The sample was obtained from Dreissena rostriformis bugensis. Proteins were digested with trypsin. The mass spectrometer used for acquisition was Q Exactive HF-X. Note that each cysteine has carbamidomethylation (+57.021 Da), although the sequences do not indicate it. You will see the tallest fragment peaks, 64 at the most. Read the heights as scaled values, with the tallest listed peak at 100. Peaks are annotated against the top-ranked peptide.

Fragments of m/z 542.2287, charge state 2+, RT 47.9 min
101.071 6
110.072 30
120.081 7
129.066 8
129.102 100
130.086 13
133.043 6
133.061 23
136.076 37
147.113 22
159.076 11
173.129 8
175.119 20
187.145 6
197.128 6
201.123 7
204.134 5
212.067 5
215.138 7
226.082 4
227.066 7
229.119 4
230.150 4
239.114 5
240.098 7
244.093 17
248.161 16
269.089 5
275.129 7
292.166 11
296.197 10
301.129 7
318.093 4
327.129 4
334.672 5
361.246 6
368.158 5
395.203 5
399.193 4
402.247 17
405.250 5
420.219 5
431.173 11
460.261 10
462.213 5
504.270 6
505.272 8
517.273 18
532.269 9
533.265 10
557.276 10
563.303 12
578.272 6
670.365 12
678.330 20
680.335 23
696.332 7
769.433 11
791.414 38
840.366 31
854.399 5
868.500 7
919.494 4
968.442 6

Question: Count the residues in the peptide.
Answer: 8 amino acid residues.

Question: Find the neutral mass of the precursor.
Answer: 1082.443 Da = 2 × (m/z − 1.00728).

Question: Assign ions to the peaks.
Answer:
  175.119 y1 +R
  402.247 y3 +NI
  517.273 y4 +D
  680.335 y5 +Y
  840.366 y6 +C
  244.093 b2 +DQ
  226.082 b2-H2O
  227.066 b2-NH3
  101.071 immonium Q
  133.043 immonium C(cam)
  136.076 immonium Y

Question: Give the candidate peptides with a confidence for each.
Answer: DQCYDNIR
Assignment confidence: secure
Not ruled out: n/a

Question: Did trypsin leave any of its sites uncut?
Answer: No site was missed.